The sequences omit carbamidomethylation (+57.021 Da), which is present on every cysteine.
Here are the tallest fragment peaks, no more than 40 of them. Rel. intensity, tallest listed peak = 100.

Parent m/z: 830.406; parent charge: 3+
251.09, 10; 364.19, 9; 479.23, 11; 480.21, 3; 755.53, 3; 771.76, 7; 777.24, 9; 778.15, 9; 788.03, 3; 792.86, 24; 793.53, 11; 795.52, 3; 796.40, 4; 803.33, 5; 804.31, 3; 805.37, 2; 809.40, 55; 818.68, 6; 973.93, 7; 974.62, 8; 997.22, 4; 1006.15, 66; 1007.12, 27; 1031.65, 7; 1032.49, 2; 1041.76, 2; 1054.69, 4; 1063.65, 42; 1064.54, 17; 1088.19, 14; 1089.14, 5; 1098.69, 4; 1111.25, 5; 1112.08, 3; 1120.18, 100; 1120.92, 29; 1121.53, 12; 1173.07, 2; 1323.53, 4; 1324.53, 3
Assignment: IHIDPCVM(ox)ALSTENHSFLNFK 0.90
Modified residues: oxidation on M8 | Chemical formula: C110H169N29O33S2 | Protein match: Methylcorrinoid:tetrahydrofolate methyltransferase (mtqA, P0DX08) | Species: Eubacterium limosum | Neutral mass: 2488.196 Da | Order not fixed by the main ion series: P5-L10, S11-H15, S16-L18, F20-K21
Interpreted peaks: 755.53 -> y6, 1323.53 -> y11, 1006.15 -> y17 2+, 1063.65 -> y18 2+, 1120.18 -> y19 2+, 792.86 -> y20 3+, 251.09 -> b2, 364.19 -> b3, 479.23 -> b4, 1041.76 -> b18 2+, 1098.69 -> b19 2+, 480.21 -> b4 isotope, 1324.53 -> y11 isotope

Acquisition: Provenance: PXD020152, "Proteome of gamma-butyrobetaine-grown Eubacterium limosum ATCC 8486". Derived from Eubacterium limosum. Sample conditions: strain: ATCC 8486; genome: CP019962.1; material: cells; treatment: gamma-butyrobetaine as growth substrate; dose: 50 mM; medium: defined anaerobic low salt medium. The digesting enzyme was trypsin. Source instrument: Orbitrap Fusion. MS2 resolution: low (0.5 m/z tolerance).